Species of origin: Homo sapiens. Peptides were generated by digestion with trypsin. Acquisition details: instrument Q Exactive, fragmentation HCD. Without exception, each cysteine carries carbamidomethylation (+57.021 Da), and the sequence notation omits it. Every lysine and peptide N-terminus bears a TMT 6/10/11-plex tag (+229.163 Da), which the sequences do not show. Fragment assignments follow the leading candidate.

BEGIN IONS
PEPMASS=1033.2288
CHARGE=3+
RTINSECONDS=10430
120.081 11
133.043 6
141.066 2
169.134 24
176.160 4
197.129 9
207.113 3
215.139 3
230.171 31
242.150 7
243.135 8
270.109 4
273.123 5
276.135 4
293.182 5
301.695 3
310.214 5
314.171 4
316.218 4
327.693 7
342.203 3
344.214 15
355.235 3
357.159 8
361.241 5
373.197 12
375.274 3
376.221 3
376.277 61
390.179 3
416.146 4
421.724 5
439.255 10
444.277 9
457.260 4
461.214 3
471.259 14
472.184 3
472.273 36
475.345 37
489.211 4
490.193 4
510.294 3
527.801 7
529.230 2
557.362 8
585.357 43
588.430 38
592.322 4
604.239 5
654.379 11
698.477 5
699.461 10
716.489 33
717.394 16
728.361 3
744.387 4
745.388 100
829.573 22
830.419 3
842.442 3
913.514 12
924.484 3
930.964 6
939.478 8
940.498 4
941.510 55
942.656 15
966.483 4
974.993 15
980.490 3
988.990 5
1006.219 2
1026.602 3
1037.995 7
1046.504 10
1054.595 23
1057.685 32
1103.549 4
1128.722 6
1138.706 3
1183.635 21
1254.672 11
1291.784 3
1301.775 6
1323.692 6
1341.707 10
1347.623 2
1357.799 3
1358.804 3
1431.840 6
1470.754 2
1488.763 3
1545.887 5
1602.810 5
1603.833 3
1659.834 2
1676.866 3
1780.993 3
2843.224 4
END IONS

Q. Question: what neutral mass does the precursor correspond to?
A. Computed: 3096.665 Da. Method: (m/z − 1.00728) × 3.

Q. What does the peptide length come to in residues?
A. Number of residues: 23.

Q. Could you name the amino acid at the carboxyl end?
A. K, that is, lysine.

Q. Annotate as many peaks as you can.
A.
376.277  y1 +K
475.345  y2 +V
588.430  y3 +L
716.489  y4 +Q
829.573  y5 +L
942.656  y6 +L
1057.685  y7 +D
1128.722  y8 +A
1291.784  y9 +Y
344.214  b1 +N
472.273  b2 +Q
585.357  b3 +L
745.388  b4 +C
842.442  b5 +P
941.510  b6 +V
1054.595  b7 +I
1183.635  b8 +E
1254.672  b9 +A
1341.707  b10 +S
1488.763  b11 +F
1602.810  b12 +N
1659.834  b13 +G
698.477  y4-H2O
699.461  y4-NH3
1431.840  y11-CH4SO
1545.887  y12-CH4SO
728.361  b4-NH3
924.484  b6-NH3
1323.692  b10-H2O
1470.754  b11-H2O
316.218  a1
444.277  a2
557.362  a3
717.394  a4
913.514  a6
1026.602  a7
169.134  PV-CO internal
197.129  PV internal
215.139  IE-CO internal
242.150  QL internal
243.135  IE internal
310.214  PVI internal
314.171  IEA internal
342.203  VIE internal
355.235  LLQ internal
357.159  CPV internal
439.255  PVIE internal
510.294  PVIEA internal
120.081  imm(F)
133.043  imm(C(cam))
230.171  cleaved tag

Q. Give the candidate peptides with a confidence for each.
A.
  NQLCPVIEASFNGM(ox)YADLLQLVK [good, 90%]

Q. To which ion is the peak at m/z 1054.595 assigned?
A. Peak at m/z 1054.595, assigned b7: the first 7 residues (NQLCPVI), charge 1+.

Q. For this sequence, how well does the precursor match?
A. Calculated m/z 1033.2204 implies an error of +8.1 ppm.

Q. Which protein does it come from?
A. BPI fold-containing family B member 1 (BPIFB1, Q8TDL5), residues 198 to 220.